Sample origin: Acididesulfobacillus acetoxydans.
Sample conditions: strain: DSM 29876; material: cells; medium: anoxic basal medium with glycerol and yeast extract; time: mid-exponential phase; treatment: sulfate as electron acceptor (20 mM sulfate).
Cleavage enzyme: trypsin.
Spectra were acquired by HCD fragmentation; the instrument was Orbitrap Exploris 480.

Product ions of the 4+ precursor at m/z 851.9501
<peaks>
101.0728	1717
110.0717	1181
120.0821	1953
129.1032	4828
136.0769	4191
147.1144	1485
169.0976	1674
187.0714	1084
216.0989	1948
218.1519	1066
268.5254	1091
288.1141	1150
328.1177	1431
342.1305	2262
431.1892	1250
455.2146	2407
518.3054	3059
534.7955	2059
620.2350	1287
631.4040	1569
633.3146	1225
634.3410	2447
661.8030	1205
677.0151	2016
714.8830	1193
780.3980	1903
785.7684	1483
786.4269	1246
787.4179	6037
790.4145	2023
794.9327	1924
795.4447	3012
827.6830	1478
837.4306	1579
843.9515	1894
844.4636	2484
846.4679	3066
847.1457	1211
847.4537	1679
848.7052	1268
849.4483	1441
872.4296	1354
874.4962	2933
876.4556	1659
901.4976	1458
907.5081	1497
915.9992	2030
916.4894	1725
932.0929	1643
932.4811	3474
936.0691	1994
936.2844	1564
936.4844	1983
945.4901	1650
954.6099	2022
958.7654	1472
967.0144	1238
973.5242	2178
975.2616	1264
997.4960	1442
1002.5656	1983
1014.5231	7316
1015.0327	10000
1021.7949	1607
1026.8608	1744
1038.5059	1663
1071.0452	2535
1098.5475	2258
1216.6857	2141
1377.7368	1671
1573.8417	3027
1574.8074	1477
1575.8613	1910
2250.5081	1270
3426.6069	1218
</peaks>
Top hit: GKGLFMPIEYQLPDELPDDEYPLLLGTGRK
Certainty: 90%
Other possibilities: n/a
Modified residues: none
Monoisotopic mass: 3403.7374 Da
Intensity explained: 45%
From protein: Formate dehydrogenase (DEACI_0613, A0A8S0WMR2)
Protein's organism: Acididesulfobacillus acetoxydans
Residues the ladder does not order: G1-M6, P7-I8, Y10-Q11, P13-E15, P17-Y21, P22-L25, G26-R29
Identified fragments: [(1015.0327, "y18(2+)+i"), (1014.5231, "y18(2+)"), (787.4179, "y14(2+)"), (129.1032, "y1-H2O"), (136.0769, "immonium Y"), (518.3054, "y5"), (1573.8417, "y14"), (1071.0452, "y19(2+)"), (844.4636, "b8"), (634.3410, "b6"), (455.2146, "internal LPDE"), (342.1305, "internal PDE"), (973.5242, "b9"), (954.6099, "y9"), (120.0821, "immonium F"), (216.0989, "internal GTG"), (843.9515, "y15(2+)"), (101.0728, "immonium Q"), (847.4537, "prec-H2O(4+)"), (169.0976, "b2-NH3"), (1377.7368, "b12"), (147.1144, "y1"), (328.1177, "internal PDD")]